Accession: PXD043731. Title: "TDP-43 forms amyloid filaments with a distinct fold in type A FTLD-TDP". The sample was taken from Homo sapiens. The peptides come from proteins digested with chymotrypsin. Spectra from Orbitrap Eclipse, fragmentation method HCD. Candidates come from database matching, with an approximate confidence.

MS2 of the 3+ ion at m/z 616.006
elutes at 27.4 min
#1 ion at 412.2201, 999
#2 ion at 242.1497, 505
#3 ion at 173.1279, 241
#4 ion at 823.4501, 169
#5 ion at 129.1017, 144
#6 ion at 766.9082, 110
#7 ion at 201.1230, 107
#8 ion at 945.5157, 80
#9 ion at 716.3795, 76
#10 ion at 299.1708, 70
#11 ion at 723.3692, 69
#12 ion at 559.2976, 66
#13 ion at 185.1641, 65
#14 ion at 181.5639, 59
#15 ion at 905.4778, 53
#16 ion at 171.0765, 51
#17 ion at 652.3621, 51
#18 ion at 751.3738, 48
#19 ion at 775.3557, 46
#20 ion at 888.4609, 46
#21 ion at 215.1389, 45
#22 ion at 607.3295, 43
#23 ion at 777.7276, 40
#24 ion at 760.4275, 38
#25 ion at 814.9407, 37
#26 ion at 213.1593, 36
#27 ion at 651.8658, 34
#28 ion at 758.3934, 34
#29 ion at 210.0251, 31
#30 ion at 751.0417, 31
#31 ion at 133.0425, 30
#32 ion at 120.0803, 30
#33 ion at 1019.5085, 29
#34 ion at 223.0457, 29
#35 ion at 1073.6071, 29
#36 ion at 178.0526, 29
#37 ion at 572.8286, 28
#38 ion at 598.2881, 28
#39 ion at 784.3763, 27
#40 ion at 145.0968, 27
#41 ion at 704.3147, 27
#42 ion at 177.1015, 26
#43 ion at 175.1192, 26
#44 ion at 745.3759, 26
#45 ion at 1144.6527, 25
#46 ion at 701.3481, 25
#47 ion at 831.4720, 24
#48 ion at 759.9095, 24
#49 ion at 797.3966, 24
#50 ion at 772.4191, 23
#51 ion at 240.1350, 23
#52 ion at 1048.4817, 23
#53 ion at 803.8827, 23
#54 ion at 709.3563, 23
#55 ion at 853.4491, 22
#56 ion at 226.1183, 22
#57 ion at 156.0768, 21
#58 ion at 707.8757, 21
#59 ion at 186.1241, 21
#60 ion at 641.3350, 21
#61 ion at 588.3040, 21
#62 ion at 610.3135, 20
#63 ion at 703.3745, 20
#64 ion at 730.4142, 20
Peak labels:
y(1)-H2O: 129.1017
y(3)++: 145.0968
a(2): 173.1279
b(2): 201.1230
y(11)++: 572.8286
y(13)++: 651.8658
y(13)++ isotope: 652.3621
y(14)-NH3++: 707.8757
y(14)++: 716.3795
y(7): 730.4142
y(15)-NH3++: 758.3934
y(15)++: 766.9082
b(16)++: 814.9407
y(16)++: 823.4501
y(8): 831.4720
y(9): 945.5157
y(10): 1073.6071
y(11): 1144.6527
Top candidate: TVLTESAAKNTDAVRAAK
Probability correct: 0.99
Intensity explained: 30%; Backbone bonds with an ion: 11 of 17; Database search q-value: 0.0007; Source protein: Neurofilament light polypeptide (NEFL, P07196); Protein's organism: Homo sapiens; Neutral mass: 1844.996 Da